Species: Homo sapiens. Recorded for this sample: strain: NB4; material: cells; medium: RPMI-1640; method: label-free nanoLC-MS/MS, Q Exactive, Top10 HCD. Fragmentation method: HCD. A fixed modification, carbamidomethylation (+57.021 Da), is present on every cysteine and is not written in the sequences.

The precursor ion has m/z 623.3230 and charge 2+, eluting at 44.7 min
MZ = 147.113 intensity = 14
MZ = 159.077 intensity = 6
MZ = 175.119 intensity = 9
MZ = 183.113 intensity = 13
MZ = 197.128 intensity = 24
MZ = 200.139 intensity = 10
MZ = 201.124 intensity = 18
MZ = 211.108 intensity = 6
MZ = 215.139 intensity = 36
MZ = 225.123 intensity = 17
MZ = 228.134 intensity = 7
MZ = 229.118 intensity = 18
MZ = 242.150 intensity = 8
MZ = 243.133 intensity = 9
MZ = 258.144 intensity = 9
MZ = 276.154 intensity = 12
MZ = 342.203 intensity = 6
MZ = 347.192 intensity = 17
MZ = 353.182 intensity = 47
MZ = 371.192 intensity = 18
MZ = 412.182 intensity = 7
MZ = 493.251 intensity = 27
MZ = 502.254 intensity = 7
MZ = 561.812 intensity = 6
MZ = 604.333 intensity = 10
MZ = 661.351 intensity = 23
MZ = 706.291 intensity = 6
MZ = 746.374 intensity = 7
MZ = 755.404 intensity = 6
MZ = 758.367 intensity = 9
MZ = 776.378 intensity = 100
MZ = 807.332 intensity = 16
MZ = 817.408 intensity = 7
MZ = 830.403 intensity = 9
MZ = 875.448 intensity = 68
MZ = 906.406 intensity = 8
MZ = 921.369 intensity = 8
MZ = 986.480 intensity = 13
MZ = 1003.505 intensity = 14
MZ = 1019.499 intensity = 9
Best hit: EIQVN[Deamidated]GGTVAEK
Certainty: fairly confident
Modified residues: deamidation on N5
Elemental formula: C52H88N14O21
Mass error: +5.3 ppm
Bonds covered: 8 of 11
From protein: Large ribosomal subunit protein uL3 (RPL3, P39023)
Precursor neutral mass: 1244.631 Da
Residues the ladder does not order: E1-I2, G7-V9
Fragment matches: 776.378 [y8] | 875.448 [y9] | 353.182 [b3-H2O] | 215.139 [a2] | 493.251 [y10-H2O++] | 661.351 [y7] | 371.192 [b3] | 201.124 [internal-TV] | 347.192 [y3] | 225.123 [b2-H2O] | 147.113 [y1] | 1003.505 [y10] | 183.113 [internal-TV-H2O] | 986.480 [y10-NH3] | 276.154 [y2] | 200.139 [internal-QV-CO] | 604.333 [y6] | 758.367 [y8-H2O] | 243.133 [b2] | 258.144 [y2-H2O] | 242.150 [internal-IQ] | 502.254 [y10++] | 228.134 [internal-QV] | 159.077 [internal-GT]